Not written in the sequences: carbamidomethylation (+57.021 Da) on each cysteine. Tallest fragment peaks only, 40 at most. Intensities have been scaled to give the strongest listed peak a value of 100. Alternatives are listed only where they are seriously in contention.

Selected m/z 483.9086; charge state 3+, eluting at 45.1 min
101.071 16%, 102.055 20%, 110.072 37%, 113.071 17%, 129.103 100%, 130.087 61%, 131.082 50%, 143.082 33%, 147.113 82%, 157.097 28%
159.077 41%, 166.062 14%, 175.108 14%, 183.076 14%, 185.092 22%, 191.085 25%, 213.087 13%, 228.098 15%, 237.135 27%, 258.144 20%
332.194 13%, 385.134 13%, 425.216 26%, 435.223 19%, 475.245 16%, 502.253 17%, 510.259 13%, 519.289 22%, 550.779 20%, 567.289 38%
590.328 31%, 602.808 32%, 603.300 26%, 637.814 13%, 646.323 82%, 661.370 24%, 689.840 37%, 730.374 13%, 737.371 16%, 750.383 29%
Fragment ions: {"y1 +K": 147.113, "y3 +GQ": 332.194, "y9 2+": 567.289, "y10 2+ +A": 602.808, "y12 2+ +SS": 689.840, "b2 +AS": 159.077, "y1-H2O": 129.103, "y1-NH3": 130.087, "y2-NH3": 258.144, "y11-NH3 2+": 637.814, "b3-H2O": 228.098, "a2": 131.082, "immonium Q": 101.071, "immonium E": 102.055}
Rank 1: ASSATERTQWGQK
Posterior probability: 0.98
Modifications: none
Calculated mass: 1448.7008 Da
From protein: Ladinin-1 (LAD1, O00515)
Location: 496-508
Protein's organism: Homo sapiens
Neutral mass: 1448.704 Da
Stretches of unproven order: T5-W10, G11-Q12

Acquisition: The specimen is from Homo sapiens. The sample: method: Q Exactive, LC-MS/MS. Proteolysis was carried out with trypsin. Method used for fragmentation: HCD.